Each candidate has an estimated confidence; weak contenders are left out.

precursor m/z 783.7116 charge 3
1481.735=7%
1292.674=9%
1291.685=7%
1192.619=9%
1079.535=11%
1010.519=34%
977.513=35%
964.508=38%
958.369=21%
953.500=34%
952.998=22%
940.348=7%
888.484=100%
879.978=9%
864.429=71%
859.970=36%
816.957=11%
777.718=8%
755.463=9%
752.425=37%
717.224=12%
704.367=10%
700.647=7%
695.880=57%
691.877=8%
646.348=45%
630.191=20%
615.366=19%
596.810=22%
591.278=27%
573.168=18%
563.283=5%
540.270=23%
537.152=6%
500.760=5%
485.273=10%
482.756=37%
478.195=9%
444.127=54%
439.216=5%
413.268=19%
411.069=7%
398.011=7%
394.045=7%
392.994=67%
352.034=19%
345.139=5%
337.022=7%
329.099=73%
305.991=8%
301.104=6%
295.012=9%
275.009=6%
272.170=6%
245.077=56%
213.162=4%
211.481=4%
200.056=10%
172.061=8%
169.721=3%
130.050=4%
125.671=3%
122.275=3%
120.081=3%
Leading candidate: EAEDEGSQLVVLDPDHPLMVR
Conf.: 90%
Intensity explained: 47%
Backbone bonds with an ion: 11 of 20
Neutral mass: 2348.113 Da
Annotated peaks: [(615.37, "y5"), (752.43, "y6 +H"), (964.51, "y8 +PD"), (482.76, "y8 2+"), (1079.54, "y9 +D"), (540.27, "y9 2+"), (1192.62, "y10 +L"), (596.81, "y10 2+"), (1291.69, "y11 +V"), (646.35, "y11 2+"), (695.88, "y12 2+ +V"), (859.97, "y15 2+ +SQL"), (888.48, "y16 2+ +G"), (953.00, "y17 2+ +E"), (1010.52, "y18 2+ +D"), (777.72, "prec-H2O 3+"), (213.16, "int. LV"), (245.08, "int. ED"), (953.50, "y17 2+ isotope")]

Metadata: Organism of origin: Homo sapiens. Fragmentation mode: HCD.